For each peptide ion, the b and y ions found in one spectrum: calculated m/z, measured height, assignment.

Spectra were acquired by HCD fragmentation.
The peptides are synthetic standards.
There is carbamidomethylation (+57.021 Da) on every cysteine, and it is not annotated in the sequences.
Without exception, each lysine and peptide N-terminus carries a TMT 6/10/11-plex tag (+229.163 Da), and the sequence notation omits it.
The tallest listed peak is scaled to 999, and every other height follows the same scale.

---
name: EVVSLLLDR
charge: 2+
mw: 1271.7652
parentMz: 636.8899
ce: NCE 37
mass_to_charge: [175.119,290.146,359.213,403.230,458.281,516.314,557.350,629.398,644.382,716.430,757.466,815.499,870.550,914.567,983.634,1098.661]
rel_int: [999,50,390,40,310,60,260,70,490,160,539,180,360,250,70,280]
label: ["y1","y2","b1","y3","b2","y4","b3","y5","b4","y6","b5","y7","b6","y8","b7","b8"]

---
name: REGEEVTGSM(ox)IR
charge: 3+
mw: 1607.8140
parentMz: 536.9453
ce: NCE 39
mass_to_charge: [175.119,193.639,258.161,286.671,288.203,340.673,351.193,415.714,435.238,465.248,515.772,522.270,544.283,579.292,587.799,661.316,680.340,701.378,717.858,779.408,830.421,908.451,929.489,1030.537,1174.590]
rel_int: [500,70,90,70,100,30,390,999,20,260,240,120,260,310,470,110,170,30,20,50,70,10,20,20,10]
label: ["y1","b1^2+","b2^2+","b3^2+","y2","y6^2+","b4^2+","b5^2+","y3","b6^2+","b7^2+","y4","b8^2+","y5","b9^2+","b10^2+","y6","b4","b11^2+","y7","b5","y8","b6","b7","b9"]

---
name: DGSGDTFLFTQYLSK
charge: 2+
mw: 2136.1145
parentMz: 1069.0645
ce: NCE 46
mass_to_charge: [345.197,376.276,402.219,463.308,489.251,546.272,576.392,661.299,739.455,762.347,867.514,909.415,968.561,1022.499,1169.568]
rel_int: [509,290,150,300,150,140,110,999,60,400,20,330,20,140,30]
label: ["b1","y1","b2","y2","b3","b4","y3","b5","y4","b6","y5","b7","y6","b8","b9"]